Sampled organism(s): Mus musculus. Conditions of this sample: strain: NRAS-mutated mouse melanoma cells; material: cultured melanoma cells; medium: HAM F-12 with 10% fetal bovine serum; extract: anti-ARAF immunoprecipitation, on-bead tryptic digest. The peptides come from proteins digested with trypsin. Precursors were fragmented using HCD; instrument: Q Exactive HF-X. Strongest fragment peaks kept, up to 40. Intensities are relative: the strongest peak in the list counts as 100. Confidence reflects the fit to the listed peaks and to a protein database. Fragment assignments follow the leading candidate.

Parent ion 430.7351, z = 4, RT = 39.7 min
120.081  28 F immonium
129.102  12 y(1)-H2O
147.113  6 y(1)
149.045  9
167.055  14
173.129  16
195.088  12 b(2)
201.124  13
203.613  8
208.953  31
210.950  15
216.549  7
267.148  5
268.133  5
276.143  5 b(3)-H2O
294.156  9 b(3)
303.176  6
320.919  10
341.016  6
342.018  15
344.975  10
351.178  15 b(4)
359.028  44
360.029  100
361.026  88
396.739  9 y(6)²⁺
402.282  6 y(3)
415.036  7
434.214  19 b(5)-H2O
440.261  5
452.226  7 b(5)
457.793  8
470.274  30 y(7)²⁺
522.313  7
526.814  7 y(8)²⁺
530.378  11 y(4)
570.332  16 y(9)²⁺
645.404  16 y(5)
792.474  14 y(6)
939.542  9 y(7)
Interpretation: HGVGTESLFFDKVRK (0.99)
Monoisotopic mass: 1718.9104 Da
Error: +0.5 ppm
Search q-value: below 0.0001
Source protein: Paired amphipathic helix protein Sin3a (Sin3a, Q60520)
Residues: 459-473
Protein's organism: Mus musculus
Residues whose order the peaks leave open: H1-G2, V13-R14